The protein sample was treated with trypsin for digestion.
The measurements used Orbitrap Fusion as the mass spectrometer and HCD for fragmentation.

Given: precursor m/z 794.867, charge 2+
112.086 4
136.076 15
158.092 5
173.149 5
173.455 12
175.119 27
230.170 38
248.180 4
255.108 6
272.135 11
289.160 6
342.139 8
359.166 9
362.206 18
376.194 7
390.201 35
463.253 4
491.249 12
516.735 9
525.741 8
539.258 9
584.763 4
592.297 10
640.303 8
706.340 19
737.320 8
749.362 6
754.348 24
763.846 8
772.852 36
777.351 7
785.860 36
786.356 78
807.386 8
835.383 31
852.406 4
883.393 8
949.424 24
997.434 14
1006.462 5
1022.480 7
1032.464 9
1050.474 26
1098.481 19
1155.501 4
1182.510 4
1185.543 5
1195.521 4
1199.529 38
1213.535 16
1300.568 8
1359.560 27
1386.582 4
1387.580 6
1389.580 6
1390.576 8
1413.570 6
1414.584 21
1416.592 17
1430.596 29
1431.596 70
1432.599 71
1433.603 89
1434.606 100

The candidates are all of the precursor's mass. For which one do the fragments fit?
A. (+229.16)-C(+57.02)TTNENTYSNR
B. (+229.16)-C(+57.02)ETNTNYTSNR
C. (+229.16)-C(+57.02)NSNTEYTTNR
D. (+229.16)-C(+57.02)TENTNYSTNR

(A)

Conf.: secure
Explained peaks: 112.086: immonium R-NH3; 136.076: immonium Y; 158.092: y1-NH3; 175.119: y1; 230.170: tag ion; 272.135: y2-NH3; 289.160: y2; 359.166: y3-NH3; 362.206: a1; 376.194: y3; 390.201: b1; 463.253: a2; 491.249: b2; 539.258: y4; 592.297: b3; 640.303: y5; 706.340: b4; 737.320: y6-NH3; 754.348: y6; 785.860: precursor-H2O++; 786.356: precursor-NH3++; 807.386: a5; 835.383: b5; 883.393: y7; 949.424: b6; 997.434: y8; 1022.480: a7; 1032.464: b7-H2O; 1050.474: b7; 1098.481: y9; 1182.510: y10-NH3; 1185.543: a8; 1195.521: b8-H2O; 1199.529: y10; 1213.535: b8; 1300.568: b9